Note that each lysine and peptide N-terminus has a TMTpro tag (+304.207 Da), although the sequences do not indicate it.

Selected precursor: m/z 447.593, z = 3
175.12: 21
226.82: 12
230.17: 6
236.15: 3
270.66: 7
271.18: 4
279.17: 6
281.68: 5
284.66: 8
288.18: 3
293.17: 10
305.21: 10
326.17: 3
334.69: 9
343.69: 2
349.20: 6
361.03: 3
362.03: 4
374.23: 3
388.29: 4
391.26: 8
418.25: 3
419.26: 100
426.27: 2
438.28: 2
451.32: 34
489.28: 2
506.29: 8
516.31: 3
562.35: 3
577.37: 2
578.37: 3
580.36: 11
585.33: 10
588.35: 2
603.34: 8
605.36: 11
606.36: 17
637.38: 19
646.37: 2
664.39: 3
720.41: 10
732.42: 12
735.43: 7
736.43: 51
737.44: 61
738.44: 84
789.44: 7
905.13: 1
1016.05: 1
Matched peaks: 281.68 = y2-H2O^2+ | 305.21 = whole tag | 391.26 = a1 | 419.26 = b1 | 451.32 = y1 | 516.31 = b2 | 562.35 = y2-H2O | 580.36 = y2 | 585.33 = b3-H2O | 603.34 = b3 | 637.38 = y3 | 738.44 = y4
ID: NPSTGEK
Confidence in the match: 99%
Calculated mass: 1339.7593 Da; Share of listed intensity explained: 48%; Backbone bonds with an ion: 6 of 6; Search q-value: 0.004; Protein: Pyruvate, phosphate dikinase (ppdK, Q6MNT6); Taxon: Bdellovibrio bacteriovorus; Observed mass: 1339.757 Da; Order taken from the database: none

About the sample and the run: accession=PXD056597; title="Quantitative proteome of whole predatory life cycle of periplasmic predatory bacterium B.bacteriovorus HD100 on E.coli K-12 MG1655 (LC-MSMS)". The sample was obtained from Bdellovibrio bacteriovorus HD100. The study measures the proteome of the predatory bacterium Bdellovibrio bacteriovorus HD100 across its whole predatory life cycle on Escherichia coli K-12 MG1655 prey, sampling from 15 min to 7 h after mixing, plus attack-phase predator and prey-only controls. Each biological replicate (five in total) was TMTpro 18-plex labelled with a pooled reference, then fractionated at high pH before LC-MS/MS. Experimental condition: strain: HD100 and K-12 MG1655; material: cell pellet; genotype: wild type; medium: Ca/HEPES buffer. Protease for the digest: trypsin. Analysis was carried out on Orbitrap Fusion Lumos.